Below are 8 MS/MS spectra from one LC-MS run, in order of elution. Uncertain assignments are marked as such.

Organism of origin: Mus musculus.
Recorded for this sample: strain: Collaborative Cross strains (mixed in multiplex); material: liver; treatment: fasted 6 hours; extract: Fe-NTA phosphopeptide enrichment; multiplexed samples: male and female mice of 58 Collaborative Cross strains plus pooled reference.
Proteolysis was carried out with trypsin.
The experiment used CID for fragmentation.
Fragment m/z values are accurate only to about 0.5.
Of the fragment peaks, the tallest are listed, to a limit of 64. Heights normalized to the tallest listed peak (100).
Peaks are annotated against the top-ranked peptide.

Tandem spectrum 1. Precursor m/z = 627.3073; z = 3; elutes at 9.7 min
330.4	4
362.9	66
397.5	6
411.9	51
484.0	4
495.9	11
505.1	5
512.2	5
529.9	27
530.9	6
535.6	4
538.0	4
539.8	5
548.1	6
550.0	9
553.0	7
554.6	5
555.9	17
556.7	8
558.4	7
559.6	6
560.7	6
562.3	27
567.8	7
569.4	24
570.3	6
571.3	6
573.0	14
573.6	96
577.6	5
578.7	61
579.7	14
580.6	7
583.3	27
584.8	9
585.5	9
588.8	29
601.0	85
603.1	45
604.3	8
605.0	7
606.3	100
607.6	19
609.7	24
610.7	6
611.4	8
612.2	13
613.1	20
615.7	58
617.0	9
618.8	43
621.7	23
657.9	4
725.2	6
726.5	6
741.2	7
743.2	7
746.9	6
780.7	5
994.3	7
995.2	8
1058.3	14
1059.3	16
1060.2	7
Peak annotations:
362.9 b5-98^2
411.9 b5^2
495.9 b7^2
529.9 y11^2
569.4 b8^2
621.7 prec-18^3
746.9 y14^2
1058.3 y11
Top candidate: (+229.16)-SAPRT(+79.97)PAM(+15.99)QPAGSAGR
P(correct): 85%
Other possibilities: other, 15%
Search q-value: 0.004
Residues whose order the peaks leave open: S1-A2, P3-T5, P6-A7, Q9-R16

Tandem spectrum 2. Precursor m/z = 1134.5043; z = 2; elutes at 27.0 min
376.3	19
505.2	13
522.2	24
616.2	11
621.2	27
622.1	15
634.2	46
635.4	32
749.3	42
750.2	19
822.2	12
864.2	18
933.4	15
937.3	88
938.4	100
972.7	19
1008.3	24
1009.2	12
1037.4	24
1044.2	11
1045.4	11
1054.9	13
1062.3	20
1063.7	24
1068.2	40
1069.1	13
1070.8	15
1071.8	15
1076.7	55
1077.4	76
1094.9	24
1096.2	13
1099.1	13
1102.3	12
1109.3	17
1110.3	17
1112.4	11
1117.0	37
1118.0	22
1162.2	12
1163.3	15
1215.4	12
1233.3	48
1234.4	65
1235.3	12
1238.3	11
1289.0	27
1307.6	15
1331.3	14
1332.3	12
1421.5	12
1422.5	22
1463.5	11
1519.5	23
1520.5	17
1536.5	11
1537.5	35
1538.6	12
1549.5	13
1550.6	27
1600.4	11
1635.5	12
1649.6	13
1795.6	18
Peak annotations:
376.3 y1
505.2 y2
522.2 b2
616.2 y3-18
621.2 b3
634.2 y3
749.3 y4
750.2 y4 isotope
822.2 b5
864.2 y5
933.4 y6-98
937.3 b6
1008.3 b7
1009.2 b7 isotope
1109.3 b8
1233.3 y9-98
1421.5 b11-98
1519.5 b11
1520.5 b11 isotope
1536.5 b12-98
1549.5 y12-98
Top candidate: (+229.16)-EYVSNDATQS(+79.97)DDEEK(+229.16)
P(correct): 80%
Other possibilities: (+229.16)-EYVSNDAT(+79.97)QSDDEEK(+229.16), 20%
Localization is not certain.
Taxon: Mus musculus

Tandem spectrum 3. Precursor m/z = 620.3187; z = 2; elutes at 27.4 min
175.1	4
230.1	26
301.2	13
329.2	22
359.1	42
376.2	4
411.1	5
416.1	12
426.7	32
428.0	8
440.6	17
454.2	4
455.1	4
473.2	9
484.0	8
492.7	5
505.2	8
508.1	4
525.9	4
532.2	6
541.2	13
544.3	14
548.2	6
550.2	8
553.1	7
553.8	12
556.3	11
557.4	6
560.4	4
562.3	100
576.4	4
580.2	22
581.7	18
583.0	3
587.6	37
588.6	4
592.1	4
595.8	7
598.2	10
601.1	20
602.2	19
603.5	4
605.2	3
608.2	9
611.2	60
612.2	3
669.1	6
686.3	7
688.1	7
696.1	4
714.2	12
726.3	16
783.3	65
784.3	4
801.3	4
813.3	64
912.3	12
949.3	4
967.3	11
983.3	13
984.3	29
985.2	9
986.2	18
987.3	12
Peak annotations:
175.1 y1
301.2 a1
329.2 b1
359.1 y3
416.1 b2
473.2 b3
508.1 y4-18
544.3 b4
598.2 y6-98
611.2 prec-18^2
726.3 y8-98
813.3 y9-98
Top candidate: (+229.16)-VSGAGLS(+79.97)PSR
P(correct): 95%
Other possibilities: (+229.16)-VSGAGLSPS(+79.97)R, 5%
Localization is not certain.
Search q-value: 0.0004
Taxon: Mus musculus
Residues whose order the peaks leave open: G5-S7, P8-S9

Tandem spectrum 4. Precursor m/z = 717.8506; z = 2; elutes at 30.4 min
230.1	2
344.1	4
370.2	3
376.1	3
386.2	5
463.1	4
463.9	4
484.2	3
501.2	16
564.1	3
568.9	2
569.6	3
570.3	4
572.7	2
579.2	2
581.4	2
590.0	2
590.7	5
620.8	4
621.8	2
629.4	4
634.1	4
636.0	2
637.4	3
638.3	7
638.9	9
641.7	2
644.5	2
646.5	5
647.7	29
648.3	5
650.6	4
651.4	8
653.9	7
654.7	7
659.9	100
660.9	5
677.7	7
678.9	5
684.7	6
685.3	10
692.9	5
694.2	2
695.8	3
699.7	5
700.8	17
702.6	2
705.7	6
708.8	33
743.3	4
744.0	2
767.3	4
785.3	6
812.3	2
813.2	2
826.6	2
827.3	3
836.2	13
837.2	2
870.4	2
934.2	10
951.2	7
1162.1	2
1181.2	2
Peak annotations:
386.2 b1
484.2 b2-17
501.2 b2
570.3 b3-98
579.2 y5-18
708.8 prec-18^2
767.3 y7
827.3 b6-98
836.2 y8-98
837.2 y8-98 isotope
934.2 y8
Top candidate: (+229.16)-RDS(+79.97)LGSFSTR
P(correct): 75%
Other possibilities: (+229.16)-RDSLGS(+79.97)FSTR, 10%; (+229.16)-RDSLGSFS(+79.97)TR, 5%
Localization is not certain.
Taxon: Mus musculus

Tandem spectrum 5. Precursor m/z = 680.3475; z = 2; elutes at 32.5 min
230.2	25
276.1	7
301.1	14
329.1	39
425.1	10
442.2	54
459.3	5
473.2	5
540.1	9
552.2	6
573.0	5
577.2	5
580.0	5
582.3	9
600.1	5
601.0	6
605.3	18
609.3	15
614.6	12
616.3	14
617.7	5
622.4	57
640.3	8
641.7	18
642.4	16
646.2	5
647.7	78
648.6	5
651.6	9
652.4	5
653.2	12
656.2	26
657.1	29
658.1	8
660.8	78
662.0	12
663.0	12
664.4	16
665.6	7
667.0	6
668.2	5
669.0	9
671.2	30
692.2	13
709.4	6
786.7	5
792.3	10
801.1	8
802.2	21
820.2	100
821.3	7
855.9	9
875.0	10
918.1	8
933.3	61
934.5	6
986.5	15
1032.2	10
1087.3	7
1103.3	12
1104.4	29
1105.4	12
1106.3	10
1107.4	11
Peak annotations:
276.1 y2
301.1 a1
329.1 b1
425.1 y3-18
442.2 b2
540.1 y4
577.2 a3
605.3 b3
668.2 y5
671.2 prec-18^2
692.2 b4
820.2 y7-98
821.3 y7-98 isotope
918.1 y7
933.3 y8-98
934.5 y8-98 isotope
986.5 b7-98
Top candidate: (+229.16)-VIYSQPS(+79.97)TR
P(correct): 90%
Other possibilities: (+229.16)-VIYSQPST(+79.97)R, 10%
Localization is not certain.
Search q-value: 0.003
Taxon: Mus musculus
Residues whose order the peaks leave open: P6-S7, T8-R9

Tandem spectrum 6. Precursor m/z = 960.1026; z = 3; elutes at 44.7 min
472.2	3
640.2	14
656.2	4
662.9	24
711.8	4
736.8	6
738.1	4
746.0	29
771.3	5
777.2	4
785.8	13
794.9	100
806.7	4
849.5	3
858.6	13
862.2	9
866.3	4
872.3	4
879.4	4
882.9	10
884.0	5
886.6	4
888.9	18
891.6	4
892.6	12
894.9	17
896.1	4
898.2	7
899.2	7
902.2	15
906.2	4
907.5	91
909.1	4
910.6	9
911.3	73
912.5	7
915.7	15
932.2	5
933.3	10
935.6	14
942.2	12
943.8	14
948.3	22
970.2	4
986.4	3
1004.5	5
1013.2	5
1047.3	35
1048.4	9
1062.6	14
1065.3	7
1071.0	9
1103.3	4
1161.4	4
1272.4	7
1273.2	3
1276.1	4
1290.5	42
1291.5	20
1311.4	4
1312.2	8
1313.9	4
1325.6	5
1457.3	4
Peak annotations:
640.2 b5-98
662.9 y11^2
785.8 y13-18^2
794.9 y13^2
858.6 y15-98^2 or y14^2
907.5 y15^2
909.1 y16-98^2
986.4 y7
1071.0 y18^2
1290.5 b10
1291.5 b10 isotope
Top candidate: (+229.16)-GQAAT(+79.97)PETPQPS(+79.97)PPSGSGSESYK(+229.16)
P(correct): 85%
Other possibilities: other, 15%
Taxon: Mus musculus
Residues whose order the peaks leave open: G1-T5, P6-T8, P9-Q10, P11-S12, P13-G16, S17-K23

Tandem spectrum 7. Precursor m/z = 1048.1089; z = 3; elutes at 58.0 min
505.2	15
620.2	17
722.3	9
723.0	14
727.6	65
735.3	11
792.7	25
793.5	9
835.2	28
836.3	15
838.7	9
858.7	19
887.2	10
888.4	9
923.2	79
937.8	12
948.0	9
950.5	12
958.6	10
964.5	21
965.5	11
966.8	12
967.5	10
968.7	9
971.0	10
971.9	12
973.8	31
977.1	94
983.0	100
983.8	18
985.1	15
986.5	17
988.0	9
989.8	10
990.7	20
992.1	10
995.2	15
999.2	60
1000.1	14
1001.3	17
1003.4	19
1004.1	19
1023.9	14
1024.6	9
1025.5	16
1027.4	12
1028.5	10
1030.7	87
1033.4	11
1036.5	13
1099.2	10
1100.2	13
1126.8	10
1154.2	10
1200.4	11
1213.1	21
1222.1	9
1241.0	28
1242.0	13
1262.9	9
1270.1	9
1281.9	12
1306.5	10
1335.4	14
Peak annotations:
505.2 y2
620.2 y3
722.3 b4
727.6 b11^2
735.3 y4
792.7 b12^2
836.3 y5
964.5 b15-98^2
1003.4 y6
1154.2 y17^2 or b17^2
1200.4 y8-98
1213.1 b19-98^2
Top candidate: (+229.16)-QQHVISTEEGDMMET(+79.97)NS(+79.97)TDDEK(+229.16)
P(correct): 75%
Other possibilities: (+229.16)-QQHVISTEEGDMMETNS(+79.97)T(+79.97)DDEK(+229.16), 15%; (+229.16)-QQHVISTEEGDMMET(+79.97)NST(+79.97)DDEK(+229.16), 10%
Localization is not certain.
Taxon: Mus musculus

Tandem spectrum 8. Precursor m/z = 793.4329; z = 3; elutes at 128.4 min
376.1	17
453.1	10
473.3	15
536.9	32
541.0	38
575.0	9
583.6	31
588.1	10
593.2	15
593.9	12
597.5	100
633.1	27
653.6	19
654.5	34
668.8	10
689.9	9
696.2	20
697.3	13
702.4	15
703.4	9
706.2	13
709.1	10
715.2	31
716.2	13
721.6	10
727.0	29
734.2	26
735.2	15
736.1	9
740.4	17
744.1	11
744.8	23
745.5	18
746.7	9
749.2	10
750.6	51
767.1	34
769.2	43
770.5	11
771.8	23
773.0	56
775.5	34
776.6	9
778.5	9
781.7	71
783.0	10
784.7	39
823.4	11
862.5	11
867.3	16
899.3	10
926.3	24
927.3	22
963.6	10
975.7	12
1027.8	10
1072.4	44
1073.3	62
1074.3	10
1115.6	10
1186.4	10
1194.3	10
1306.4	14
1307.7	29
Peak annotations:
453.1 y3
536.9 y9^2
593.2 y10^2
597.5 b10^2
653.6 b11^2
702.4 b12^2
715.2 b5
716.2 b5 isotope
727.0 y13^2
734.2 y6
735.2 y6 isotope
823.4 y15-18^2 or b14^2
862.5 y7 or b15-18^2
926.3 b7
963.6 b17^2
1072.4 y9
Top candidate: (+229.16)-AGQTQPNPGILPIQPALT(+79.97)PR
P(correct): 90%
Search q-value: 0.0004
Taxon: Mus musculus
Residues whose order the peaks leave open: A1-Q5, P6-N7, P8-I10, I13-Q14, P15-L17, T18-R20